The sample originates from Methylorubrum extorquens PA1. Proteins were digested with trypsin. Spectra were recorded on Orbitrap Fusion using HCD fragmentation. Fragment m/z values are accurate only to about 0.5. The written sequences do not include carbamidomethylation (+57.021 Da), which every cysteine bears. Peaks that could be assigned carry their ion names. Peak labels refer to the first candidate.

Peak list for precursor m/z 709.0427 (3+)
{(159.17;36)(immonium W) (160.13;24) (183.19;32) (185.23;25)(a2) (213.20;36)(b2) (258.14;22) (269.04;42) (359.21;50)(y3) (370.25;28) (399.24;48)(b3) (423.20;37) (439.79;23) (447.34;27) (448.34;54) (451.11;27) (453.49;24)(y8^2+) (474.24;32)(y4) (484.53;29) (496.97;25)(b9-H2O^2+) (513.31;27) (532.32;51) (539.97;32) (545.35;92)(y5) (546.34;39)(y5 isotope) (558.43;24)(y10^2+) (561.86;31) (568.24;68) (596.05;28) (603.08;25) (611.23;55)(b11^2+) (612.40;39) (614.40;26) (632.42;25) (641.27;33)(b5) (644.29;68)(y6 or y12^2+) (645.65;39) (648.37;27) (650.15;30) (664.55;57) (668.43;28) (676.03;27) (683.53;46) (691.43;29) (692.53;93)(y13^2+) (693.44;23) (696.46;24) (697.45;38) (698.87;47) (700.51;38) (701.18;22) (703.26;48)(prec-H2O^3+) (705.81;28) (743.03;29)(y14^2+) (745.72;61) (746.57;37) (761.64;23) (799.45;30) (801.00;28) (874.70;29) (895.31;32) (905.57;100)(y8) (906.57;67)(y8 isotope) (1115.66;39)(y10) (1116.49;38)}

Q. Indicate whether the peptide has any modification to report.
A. No, none.

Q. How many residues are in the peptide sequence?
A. Length: 19 residues.

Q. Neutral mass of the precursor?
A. The calculation (m/z − 1.00728) × 3 returns 2124.106 Da.

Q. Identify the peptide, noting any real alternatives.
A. LVWIETPGNPLCTVADIAR, probability 0.99